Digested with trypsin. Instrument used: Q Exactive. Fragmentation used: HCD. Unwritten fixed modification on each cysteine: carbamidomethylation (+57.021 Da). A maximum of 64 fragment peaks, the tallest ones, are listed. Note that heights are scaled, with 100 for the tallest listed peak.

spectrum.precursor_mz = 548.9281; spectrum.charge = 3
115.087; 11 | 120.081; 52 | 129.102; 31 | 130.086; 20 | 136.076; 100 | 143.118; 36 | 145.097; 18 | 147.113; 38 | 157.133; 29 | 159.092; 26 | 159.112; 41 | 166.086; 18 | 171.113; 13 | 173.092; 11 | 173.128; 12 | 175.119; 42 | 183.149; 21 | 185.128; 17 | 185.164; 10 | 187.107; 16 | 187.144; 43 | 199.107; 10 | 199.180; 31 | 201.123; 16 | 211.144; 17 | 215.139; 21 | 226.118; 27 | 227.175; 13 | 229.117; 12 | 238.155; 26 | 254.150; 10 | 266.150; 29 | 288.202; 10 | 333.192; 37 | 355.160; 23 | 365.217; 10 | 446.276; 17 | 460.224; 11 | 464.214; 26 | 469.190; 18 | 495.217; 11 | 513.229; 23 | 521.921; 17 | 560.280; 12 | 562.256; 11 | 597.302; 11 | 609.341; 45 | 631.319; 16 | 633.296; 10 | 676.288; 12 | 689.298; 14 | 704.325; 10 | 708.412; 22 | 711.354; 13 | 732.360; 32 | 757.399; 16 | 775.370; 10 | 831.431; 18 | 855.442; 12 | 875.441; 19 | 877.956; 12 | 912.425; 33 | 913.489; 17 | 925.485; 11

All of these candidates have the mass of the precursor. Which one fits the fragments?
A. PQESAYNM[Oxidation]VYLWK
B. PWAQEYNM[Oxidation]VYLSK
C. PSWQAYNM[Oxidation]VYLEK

The answer is A. Compare the matched b and y ions: 10 for A, 1 for B and 1 for C.

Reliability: high
Fragment matches: 136.076 is imm Y; 609.341 is y4; 147.113 is y1; 333.192 is y2; 129.102 is y1-H2O; 226.118 is b2; 159.092 is imm W; 355.160 is b3; 513.229 is b5; 708.412 is y5; 130.086 is y1-NH3; 446.276 is y3; 855.442 is y6; 676.288 is b6; 495.217 is b5-H2O